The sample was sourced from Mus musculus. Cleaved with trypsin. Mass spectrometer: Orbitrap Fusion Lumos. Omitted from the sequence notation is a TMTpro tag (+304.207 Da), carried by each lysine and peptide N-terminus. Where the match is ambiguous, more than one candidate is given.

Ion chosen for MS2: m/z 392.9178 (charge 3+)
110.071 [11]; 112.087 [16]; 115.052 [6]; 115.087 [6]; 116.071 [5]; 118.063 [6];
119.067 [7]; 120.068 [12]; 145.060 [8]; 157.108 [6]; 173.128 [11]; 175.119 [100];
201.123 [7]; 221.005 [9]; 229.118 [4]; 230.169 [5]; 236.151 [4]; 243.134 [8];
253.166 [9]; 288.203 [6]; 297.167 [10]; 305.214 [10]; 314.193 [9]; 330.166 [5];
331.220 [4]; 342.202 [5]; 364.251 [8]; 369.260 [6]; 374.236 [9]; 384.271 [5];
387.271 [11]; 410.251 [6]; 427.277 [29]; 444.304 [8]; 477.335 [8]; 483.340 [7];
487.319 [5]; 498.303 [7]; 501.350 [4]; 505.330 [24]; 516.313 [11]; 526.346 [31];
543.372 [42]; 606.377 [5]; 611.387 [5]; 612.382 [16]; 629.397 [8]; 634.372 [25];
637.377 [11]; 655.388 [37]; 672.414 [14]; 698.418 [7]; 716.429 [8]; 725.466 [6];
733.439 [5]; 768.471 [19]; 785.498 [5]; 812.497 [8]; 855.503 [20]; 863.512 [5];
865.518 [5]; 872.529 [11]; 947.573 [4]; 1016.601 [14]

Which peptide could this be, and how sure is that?
SIEVLRR
Reliability: highly likely, 95%
Close rivals: SLEVLRR (less likely, 5%)
Leucine and isoleucine cannot be told apart here.

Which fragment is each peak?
[(175.119, "y1"), (543.372, "y4"), (655.388, "y5-NH3"), (526.346, "y4-NH3"), (427.277, "y3-NH3"), (634.372, "b3"), (505.330, "b2"), (768.471, "y6-NH3"), (112.087, "imm. R-NH3"), (672.414, "y5"), (305.214, "whole tag"), (314.193, "y2-NH3"), (444.304, "y3"), (364.251, "a1"), (477.335, "a2"), (243.134, "internal IE"), (201.123, "internal EV-CO"), (498.303, "internal EVLR"), (157.108, "y1-H2O"), (369.260, "internal VLR"), (785.498, "y6"), (487.319, "b2-H2O"), (342.202, "internal IEV"), (606.377, "a3"), (733.439, "b4"), (331.220, "y2"), (229.118, "internal EV")]

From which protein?
NADH dehydrogenase [ubiquinone] 1 alpha subcomplex subunit 9, mitochondrial (Ndufa9, Q9DC69), residues 349 to 355; number of other genes with the same peptide: 1.

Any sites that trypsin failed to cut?
Yes, 1; the enzyme did not cut after R6.

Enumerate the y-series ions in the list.
y1, y2, y3, y4, y5 and y6.